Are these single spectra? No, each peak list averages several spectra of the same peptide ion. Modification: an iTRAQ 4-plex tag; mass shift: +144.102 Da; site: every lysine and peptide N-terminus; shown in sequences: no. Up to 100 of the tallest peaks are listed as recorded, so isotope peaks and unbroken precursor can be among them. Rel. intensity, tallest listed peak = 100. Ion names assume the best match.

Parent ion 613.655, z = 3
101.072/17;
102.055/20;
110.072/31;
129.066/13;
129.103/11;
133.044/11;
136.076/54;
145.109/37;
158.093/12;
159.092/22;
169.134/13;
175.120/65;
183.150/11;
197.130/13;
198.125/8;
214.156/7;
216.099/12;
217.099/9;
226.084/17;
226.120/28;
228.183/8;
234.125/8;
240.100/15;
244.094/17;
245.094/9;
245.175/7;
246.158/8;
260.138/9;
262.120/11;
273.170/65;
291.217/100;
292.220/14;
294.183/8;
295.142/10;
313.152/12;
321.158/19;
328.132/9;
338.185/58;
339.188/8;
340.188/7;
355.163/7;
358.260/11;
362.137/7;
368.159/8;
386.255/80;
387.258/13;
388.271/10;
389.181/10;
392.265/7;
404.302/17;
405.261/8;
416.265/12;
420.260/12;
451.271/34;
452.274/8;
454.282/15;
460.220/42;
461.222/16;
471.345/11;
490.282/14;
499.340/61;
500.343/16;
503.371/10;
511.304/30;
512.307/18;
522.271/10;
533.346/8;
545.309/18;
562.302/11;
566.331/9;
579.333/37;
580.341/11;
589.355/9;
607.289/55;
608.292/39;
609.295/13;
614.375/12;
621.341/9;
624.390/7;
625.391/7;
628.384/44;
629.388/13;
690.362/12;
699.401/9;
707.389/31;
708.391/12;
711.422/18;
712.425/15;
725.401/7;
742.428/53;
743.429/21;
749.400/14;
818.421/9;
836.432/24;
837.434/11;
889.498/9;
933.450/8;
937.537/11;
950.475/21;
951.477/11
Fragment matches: y1 at 175.120, y2 at 338.185, y3 at 451.271, y4 at 579.333, y5 at 707.389, y6 at 836.432, y7 at 950.475, b1 at 273.170, b2 at 386.255, b3 at 499.340, b4 at 628.384, b5 at 742.428, b6 at 889.498, y1-NH3 at 158.093, y2-NH3 at 321.158, y4-NH3 at 562.302, y5-NH3 at 690.362, y6-H2O at 818.421, y7-NH3 at 933.450, b5-NH3 at 725.401, a1 at 245.175, a2 at 358.260, a3 at 471.345, int(EN-CO) at 216.099, int(EN-H2O) at 226.084, int(NF-CO) at 234.125, int(EN) at 244.094, int(NF) at 262.120, Imm-Q at 101.072, Imm-E at 102.055, Imm-Y at 136.076, whole tag at 145.109, y2 M+1 at 339.188, b2 M+1 at 387.258, y3 M+1 at 452.274, b3 M+1 at 500.343, y4 M+1 at 580.341, b4 M+1 at 629.388, y5 M+1 at 708.391, b5 M+1 at 743.429, y6 M+1 at 837.434, y7 M+1 at 951.477
Likeliest peptide: QILENFNEQQIYR
Est. probability: 99%
PTMs: only the fixed ones | Share of listed intensity explained: 53% | Bond coverage: 12 of 12

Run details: Sample from Plasmodium falciparum. The spectra were recorded with HCD fragmentation.